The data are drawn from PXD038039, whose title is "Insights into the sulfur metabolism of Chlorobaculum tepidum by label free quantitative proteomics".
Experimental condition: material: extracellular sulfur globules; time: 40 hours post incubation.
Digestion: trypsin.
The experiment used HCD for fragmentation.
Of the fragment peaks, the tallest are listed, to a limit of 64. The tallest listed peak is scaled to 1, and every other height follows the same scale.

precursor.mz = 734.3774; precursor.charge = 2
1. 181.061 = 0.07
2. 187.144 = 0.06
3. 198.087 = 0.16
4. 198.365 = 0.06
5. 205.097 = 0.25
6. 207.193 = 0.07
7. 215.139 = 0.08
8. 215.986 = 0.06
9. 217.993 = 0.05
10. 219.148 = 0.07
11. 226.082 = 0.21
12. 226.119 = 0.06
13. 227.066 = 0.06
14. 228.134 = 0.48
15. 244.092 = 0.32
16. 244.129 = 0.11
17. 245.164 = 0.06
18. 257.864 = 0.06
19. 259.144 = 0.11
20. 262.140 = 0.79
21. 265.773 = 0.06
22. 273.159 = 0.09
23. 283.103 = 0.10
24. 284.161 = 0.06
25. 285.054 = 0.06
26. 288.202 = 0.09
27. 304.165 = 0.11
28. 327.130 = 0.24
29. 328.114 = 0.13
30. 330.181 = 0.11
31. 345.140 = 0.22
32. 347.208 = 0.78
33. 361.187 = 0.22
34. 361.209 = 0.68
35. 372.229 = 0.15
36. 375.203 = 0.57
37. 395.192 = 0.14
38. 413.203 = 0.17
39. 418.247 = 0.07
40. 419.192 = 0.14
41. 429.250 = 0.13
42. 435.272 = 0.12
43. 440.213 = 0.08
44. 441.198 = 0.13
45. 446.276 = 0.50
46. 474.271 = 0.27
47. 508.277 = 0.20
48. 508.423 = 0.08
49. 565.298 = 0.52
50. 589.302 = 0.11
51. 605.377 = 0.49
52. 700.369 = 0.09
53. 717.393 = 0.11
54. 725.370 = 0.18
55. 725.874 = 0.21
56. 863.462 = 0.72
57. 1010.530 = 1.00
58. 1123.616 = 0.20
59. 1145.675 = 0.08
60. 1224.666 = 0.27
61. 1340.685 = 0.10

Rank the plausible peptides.
* QDTLFEEGLFLR: 0.99

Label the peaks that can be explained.
226.082 → b2-H2O
227.066 → b2-NH3
244.092 → b2
288.202 → y2
327.130 → b3-H2O
328.114 → b3-NH3
345.140 → b3
418.247 → y3-NH3
435.272 → y3
440.213 → b4-H2O
441.198 → b4-NH3
605.377 → y5
717.393 → y6-NH3
725.370 → precursor-H2O++
725.874 → precursor-H2O++ isotope
863.462 → y7
1010.530 → y8
1123.616 → y9
1224.666 → y10

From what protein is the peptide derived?
DUF4130 domain-containing protein (CT0182, Q8KFY8), residues 36 to 47.

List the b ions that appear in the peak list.
b2 and b3.

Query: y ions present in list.
y2, y3, y5, y7, y8, y9 and y10.

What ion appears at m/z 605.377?
The peak at m/z 605.377 comes from y5, that is, the last 5 residues (GLFLR), charge 1+.